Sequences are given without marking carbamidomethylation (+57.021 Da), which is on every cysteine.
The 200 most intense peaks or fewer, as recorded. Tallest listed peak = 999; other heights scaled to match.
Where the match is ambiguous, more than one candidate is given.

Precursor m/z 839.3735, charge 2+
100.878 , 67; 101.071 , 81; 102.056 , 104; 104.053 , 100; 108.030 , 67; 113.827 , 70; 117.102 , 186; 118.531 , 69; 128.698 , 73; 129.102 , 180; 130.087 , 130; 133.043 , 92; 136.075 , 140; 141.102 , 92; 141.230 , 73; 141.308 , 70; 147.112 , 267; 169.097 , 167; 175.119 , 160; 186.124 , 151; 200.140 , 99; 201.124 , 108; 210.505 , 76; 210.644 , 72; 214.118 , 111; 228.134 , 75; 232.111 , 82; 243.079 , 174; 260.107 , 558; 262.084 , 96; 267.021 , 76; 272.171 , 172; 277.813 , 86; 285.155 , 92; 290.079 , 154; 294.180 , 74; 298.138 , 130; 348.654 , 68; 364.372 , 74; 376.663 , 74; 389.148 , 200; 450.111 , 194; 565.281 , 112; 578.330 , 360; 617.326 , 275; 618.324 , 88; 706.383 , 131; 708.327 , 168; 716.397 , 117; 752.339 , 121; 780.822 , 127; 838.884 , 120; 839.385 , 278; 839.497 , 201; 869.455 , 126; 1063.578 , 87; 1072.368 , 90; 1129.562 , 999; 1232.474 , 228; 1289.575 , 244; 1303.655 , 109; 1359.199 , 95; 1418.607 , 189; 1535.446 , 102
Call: VCECPYYQGVQFK
Reliability: 0.99
Modified residues: only the fixed ones
Elemental formula: C75H108N18O22S2
Monoisotopic mass: 1676.7327 Da
Mass error: -0.2 ppm
Share of listed intensity explained: 53%
Cleavages seen: 8 of 12
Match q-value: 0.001
Residues whose order the peaks leave open: V1-C2, P5-Y6, G9-Q11
Peak identities: 1129.562 (y9), 260.107 (b2), 578.330 (y5), 147.112 (y1), 1289.575 (y10), 389.148 (b3), 450.111 (int(CEC)), 1418.607 (y11), 129.102 (y1-H2O), 708.327 (int(PYYQGV)), 290.079 (int(CE)), 136.075 (Y immonium), 706.383 (y6), 130.087 (y1-NH3), 780.822 (y12-H2O++), 869.455 (y7), 565.281 (y9++), 102.056 (E immonium), 200.140 (int(VQ-CO)), 262.084 (int(CE-CO)), 133.043 (C(cam) immonium), 285.155 (int(QGV)), 232.111 (a2), 101.071 (Q immonium), 228.134 (int(VQ)), 294.180 (y2)

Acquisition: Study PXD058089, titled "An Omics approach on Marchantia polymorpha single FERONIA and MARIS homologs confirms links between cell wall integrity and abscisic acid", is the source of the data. The sample is from Marchantia polymorpha. The study compares Marchantia polymorpha knock-down mutants of the FERONIA homolog (Mpfer-1) and the MARIS homolog (Mpmri-1) with wild-type Tak-1 and Tak-2 by transcriptomics and proteomics. It asks how these cell wall integrity components regulate defense and abscisic acid responses. Sample details: run type: fraction series; material: thallus with rhizoids; pooled conditions: Tak-1, Tak-2, Mpfer-1, Mpmri-1; extract: strong cation exchange fractionation; fraction: SCX fraction 5. The proteins underwent trypsin digestion. Tandem mass spectra were obtained on Q Exactive Plus by means of HCD fragmentation.